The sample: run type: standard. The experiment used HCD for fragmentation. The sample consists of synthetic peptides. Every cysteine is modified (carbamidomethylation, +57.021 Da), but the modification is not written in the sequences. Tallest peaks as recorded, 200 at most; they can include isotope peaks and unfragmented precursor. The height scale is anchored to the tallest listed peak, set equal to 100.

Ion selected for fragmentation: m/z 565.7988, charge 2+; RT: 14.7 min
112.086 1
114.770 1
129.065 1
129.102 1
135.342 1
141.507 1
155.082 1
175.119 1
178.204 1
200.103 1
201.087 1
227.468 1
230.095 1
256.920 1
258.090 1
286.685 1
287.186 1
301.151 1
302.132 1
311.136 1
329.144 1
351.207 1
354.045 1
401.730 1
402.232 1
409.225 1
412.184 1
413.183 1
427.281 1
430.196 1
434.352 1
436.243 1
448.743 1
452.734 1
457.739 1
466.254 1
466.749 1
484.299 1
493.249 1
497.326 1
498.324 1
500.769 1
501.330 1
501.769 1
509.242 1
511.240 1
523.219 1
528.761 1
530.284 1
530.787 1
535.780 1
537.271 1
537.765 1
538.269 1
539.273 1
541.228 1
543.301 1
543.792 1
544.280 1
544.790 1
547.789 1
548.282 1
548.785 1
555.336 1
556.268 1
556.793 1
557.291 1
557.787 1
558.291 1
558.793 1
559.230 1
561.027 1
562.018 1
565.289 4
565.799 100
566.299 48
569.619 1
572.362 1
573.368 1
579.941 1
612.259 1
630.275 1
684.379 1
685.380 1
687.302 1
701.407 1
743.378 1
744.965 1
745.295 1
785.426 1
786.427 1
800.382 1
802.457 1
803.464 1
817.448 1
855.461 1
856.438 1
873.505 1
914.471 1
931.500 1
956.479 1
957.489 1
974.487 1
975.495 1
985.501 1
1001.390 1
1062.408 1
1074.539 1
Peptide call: AGAETEAGLRR
Conf.: 99%
Molecular formula: C45H79N17O17
Intensity explained: 95%
Bonds covered: 10 of 10
Order not shown by the fragments: none
Marked peaks: 112.086 = Imm-R-NH3 | 129.065 = b2 | 175.119 = y1 | 200.103 = b3 | 201.087 = internal AE | 286.685 = y5(2+) | 287.186 = y5(2+)+i | 301.151 = a4 | 311.136 = b4-H2O | 329.144 = b4 | 351.207 = y6(2+) | 401.730 = y7(2+) | 402.232 = y7(2+)+i | 412.184 = b5-H2O | 427.281 = y3-NH3 | 430.196 = b5 | 457.739 = y8-NH3(2+) | 466.254 = y8(2+) | 484.299 = y4-NH3 | 493.249 = y9-NH3(2+) | 501.330 = y4 | 501.769 = y9(2+) | 530.284 = y10(2+) | 530.787 = y10(2+)+i | 541.228 = b6-H2O | 555.336 = y5-NH3 | 556.793 = prec-H2O(2+) | 557.291 = prec-NH3(2+) | 559.230 = b6 | 565.799 = prec(2+) | 566.299 = prec(2+)+i | 572.362 = y5 | 573.368 = y5+i | 612.259 = b7-H2O | 630.275 = b7 | 684.379 = y6-NH3 | 685.380 = y6-NH3+i | 687.302 = b8 | 701.407 = y6 | 785.426 = y7-NH3 | 786.427 = y7-NH3+i | 800.382 = b9 | 802.457 = y7 | 803.464 = y7+i | 914.471 = y8-NH3 | 931.500 = y8 | 956.479 = b10 | 957.489 = b10+i | 985.501 = y9-NH3